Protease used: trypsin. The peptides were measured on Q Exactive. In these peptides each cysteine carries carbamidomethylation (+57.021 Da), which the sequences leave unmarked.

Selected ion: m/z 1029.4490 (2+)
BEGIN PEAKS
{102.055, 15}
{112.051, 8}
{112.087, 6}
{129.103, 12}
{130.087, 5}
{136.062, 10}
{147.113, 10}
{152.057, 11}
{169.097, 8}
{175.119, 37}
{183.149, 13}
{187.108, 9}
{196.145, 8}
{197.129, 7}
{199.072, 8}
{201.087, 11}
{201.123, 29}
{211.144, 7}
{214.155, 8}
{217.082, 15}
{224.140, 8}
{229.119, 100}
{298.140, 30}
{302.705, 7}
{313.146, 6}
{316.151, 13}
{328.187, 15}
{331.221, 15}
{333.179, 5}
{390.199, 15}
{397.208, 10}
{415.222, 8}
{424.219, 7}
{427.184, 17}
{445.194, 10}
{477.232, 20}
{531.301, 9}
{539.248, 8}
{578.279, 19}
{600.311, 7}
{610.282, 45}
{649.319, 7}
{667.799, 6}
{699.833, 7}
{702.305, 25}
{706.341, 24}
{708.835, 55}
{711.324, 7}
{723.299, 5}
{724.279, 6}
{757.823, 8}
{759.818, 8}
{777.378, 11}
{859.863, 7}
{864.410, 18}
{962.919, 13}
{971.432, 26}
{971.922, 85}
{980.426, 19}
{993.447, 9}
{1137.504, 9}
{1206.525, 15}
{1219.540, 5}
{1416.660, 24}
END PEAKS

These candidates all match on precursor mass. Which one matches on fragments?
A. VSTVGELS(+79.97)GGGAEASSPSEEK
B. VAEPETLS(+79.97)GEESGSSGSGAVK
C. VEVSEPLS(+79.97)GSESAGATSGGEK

Which one? C, VEVSEPLS(+79.97)GSESAGATSGGEK. Series b and y, matched ions: 2 for A, 2 for B and 15 for C.

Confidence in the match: 95%
Fragment assignments: E immonium = 102.055 | y1-H2O = 129.103 | y1-NH3 = 130.087 | y1 = 147.113 | internal VS-H2O = 169.097 | internal PL-CO = 183.149 | internal VS = 187.108 | internal SE-H2O = 199.072 | a2 = 201.123 | internal PL = 211.144 | internal SE = 217.082 | b2 = 229.119 | y3-NH3 = 316.151 | b3 = 328.187 | y3 = 333.179 | y4 = 390.199 | b4-H2O = 397.208 | b4 = 415.222 | internal EVSE = 445.194 | y5 = 477.232 | y6 = 578.279 | y7 = 649.319 | y8 = 706.341 | y16-H3PO4++ = 708.835 | y16++ = 757.823 | y9 = 777.378 | y10 = 864.410 | y11 = 993.447 | y13 = 1137.504 | y14-H3PO4 = 1206.525 | y16-H3PO4 = 1416.660